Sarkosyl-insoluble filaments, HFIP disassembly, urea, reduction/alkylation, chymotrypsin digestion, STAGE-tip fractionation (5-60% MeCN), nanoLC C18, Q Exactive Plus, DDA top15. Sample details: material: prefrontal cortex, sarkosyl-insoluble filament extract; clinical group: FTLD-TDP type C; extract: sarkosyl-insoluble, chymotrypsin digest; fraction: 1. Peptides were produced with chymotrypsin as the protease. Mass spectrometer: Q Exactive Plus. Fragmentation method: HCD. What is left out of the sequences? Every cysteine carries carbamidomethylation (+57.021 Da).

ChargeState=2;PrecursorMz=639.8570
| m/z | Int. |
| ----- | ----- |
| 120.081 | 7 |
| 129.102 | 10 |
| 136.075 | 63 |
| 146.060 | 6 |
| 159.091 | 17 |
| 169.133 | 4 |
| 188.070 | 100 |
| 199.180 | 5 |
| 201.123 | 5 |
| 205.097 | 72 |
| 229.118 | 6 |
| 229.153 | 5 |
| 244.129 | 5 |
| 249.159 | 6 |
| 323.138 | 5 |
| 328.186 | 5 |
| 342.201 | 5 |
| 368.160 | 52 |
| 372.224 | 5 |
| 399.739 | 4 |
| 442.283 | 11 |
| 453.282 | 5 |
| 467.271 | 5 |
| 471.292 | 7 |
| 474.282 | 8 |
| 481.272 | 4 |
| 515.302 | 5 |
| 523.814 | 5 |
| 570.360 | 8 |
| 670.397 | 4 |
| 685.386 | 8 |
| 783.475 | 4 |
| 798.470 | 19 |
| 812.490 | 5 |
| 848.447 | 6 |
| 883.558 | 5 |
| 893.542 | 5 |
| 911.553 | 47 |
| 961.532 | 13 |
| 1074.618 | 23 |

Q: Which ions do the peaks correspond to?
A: 205.097 [y1]; 368.160 [y2]; 244.129 [b2]; 372.224 [b3]; 471.292 [b4]; 570.360 [b5]; 685.386 [b6]; 798.470 [b7]; 399.739 [b7^2+]; 911.553 [b8]; 1074.618 [b9]; 453.282 [b4-H2O]; 893.542 [b8-H2O]; 883.558 [a8]; 201.123 [DL-CO internal]; 229.118 [DL internal]; 328.186 [VDL internal]; 342.201 [DLL internal]; 136.075 [imm(Y)]; 159.091 [imm(W)]

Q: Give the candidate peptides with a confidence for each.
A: KDKVVDLLYW (confidence 99%)

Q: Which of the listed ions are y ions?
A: y1 and y2.

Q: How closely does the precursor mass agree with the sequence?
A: Computed m/z 639.8583, giving -2.0 ppm error.

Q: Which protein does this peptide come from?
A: Isoform C of Reticulon-4 (RTN4, Q9NQC3-3), residues 9 to 18.